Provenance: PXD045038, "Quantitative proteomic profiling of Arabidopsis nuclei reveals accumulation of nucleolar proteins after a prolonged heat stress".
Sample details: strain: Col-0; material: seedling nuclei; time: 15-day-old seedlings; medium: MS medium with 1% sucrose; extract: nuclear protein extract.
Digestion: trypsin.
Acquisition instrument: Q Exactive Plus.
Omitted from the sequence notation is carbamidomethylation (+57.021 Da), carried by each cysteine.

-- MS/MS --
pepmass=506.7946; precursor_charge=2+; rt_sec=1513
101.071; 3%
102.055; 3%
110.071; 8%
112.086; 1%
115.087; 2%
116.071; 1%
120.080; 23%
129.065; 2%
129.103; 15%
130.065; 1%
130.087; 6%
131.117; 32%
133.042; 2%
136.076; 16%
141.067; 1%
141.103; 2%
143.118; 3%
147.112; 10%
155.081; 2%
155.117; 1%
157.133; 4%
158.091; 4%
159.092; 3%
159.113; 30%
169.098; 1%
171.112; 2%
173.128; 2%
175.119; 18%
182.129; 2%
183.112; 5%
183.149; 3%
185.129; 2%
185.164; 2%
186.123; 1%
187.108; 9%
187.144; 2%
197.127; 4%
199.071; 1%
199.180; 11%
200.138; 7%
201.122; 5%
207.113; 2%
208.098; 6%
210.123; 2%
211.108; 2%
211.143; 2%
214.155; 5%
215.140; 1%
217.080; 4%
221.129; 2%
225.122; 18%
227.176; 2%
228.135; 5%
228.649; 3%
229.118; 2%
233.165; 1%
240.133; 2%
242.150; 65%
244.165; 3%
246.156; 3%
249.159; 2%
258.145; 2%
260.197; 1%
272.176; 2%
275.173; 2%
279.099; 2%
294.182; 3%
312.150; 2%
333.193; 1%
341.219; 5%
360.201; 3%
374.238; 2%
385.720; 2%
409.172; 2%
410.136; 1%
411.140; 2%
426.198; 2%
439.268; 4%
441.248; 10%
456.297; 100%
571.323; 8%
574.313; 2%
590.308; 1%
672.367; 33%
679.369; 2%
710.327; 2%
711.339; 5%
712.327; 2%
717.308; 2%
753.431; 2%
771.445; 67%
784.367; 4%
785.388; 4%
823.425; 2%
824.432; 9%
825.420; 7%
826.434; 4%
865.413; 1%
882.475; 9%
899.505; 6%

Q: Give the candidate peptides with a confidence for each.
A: IQVTDPIAR - high, 99%

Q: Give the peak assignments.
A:
| m/z | ion |
|---|---|
| 456.297 | y4 |
| 771.445 | y7 |
| 242.150 | b2 |
| 672.367 | y6 |
| 175.119 | y1 |
| 225.122 | b2-NH3 |
| 441.248 | y8-H2O(2+) |
| 882.475 | y8-NH3 |
| 571.323 | y5 |
| 200.138 | int. QV-CO |
| 899.505 | y8 |
| 228.135 | int. QV |
| 341.219 | b3 |
| 201.122 | int. VT |
| 183.112 | int. VT-H2O |
| 214.155 | a2 |
| 217.080 | int. TD |
| 157.133 | int. IA-CO |
| 439.268 | y4-NH3 |
| 158.091 | y1-NH3 |
| 101.071 | Q immonium |
| 183.149 | int. PI-CO |
| 246.156 | y2 |
| 228.649 | y4(2+) |
| 173.128 | int. VT-CO |
| 753.431 | y7-H2O |
| 185.129 | int. IA |
| 211.143 | int. PI |
| 199.071 | int. TD-H2O |
| 112.086 | R-NH3 immonium |

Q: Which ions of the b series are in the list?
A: b2 and b3.